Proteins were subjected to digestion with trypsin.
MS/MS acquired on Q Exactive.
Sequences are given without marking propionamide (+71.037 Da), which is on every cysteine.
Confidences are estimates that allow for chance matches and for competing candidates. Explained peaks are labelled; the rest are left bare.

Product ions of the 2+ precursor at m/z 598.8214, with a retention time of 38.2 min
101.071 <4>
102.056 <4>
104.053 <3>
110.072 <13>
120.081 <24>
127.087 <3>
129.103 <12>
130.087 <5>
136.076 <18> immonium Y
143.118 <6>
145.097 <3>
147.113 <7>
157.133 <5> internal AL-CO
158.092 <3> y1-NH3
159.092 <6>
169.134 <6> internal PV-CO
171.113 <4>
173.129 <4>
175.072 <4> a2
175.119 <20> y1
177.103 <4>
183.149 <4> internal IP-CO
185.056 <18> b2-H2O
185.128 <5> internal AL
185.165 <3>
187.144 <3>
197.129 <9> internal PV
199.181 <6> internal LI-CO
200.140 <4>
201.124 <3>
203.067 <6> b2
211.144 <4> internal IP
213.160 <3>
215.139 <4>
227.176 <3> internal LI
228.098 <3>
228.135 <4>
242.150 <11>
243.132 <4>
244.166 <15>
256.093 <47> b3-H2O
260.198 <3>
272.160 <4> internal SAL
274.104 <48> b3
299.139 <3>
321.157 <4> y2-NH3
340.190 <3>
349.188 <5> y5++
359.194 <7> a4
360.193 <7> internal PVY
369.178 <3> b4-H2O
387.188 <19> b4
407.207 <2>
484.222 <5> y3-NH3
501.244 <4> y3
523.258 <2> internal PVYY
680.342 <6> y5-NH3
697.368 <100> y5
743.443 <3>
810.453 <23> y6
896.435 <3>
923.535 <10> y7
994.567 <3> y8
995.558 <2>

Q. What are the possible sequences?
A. DSALIPVYYR
Estimated confidence: 0.99

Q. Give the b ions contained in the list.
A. b2, b3 and b4.

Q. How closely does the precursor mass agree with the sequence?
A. The calculated m/z is 598.8191, so the error is +3.8 ppm.